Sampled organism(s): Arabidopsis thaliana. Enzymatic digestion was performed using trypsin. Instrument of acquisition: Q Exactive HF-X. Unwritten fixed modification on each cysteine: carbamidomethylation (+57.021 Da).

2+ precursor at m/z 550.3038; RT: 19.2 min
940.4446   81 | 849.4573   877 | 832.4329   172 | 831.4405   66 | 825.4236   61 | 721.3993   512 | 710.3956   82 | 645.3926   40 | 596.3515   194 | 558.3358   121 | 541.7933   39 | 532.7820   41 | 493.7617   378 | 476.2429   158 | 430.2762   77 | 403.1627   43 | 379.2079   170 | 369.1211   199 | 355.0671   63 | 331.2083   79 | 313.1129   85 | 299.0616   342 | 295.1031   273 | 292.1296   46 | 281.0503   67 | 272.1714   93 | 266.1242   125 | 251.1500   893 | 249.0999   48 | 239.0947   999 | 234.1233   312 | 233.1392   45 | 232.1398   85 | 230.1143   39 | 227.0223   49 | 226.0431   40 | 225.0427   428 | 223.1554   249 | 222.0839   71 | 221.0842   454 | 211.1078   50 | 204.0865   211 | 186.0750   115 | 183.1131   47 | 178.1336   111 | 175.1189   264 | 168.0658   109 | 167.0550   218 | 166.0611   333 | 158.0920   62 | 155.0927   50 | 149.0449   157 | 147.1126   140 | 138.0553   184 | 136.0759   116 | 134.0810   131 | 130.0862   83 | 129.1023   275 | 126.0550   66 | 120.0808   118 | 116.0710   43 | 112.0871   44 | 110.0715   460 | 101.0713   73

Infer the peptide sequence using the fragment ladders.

Since the precursor at m/z 550.3038 has charge 2+, its neutral mass is 1098.593 Da.

The y-ion series, read from the C-terminus, with a start of 19.018 (water plus a proton):
y1 175.1189: +156.1011 = R
y2 232.1398: +57.0209 = G
y3 331.2083: +99.0685 = V
y4 430.2762: +99.0679 = V
y5 558.3358: +128.0596 = Q
y6 721.3993: +163.0635 = Y
y7 849.4573: +128.0580 = Q
Last y ion to MH+: 250.14 = a mass that would fit H + L/I

From a start of one proton (1.007), the b ions read from the N-terminal end:
b2 251.1500: +250.1427 = a mass that would fit H + L/I
b3 379.2079: +128.0579 = Q

Partial sequence: <gap 250.1427>QYQVVGR.

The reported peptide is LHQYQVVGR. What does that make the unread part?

- LH: calculated 250.143, observed 250.1427
Its calculated mass is 1098.593 Da, and the precursor gives 1098.593.

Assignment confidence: 99%
Labelled peaks: 175.1189 y1+, 232.1398 y2+, 331.2083 y3+, 430.2762 y4+, 558.3358 y5+, 721.3993 y6+, 849.4573 y7+, 493.7617 y8++, 251.1500 b2+, 379.2079 b3+, 158.0920 y1-NH3+, 832.4329 y7-NH3+, 233.1392 b2-H2O+, 223.1554 a2+, 541.7933 p-NH3++, 101.0713 imm(Q), 110.0715 imm(H), 112.0871 imm(R-NH3), 136.0759 imm(Y)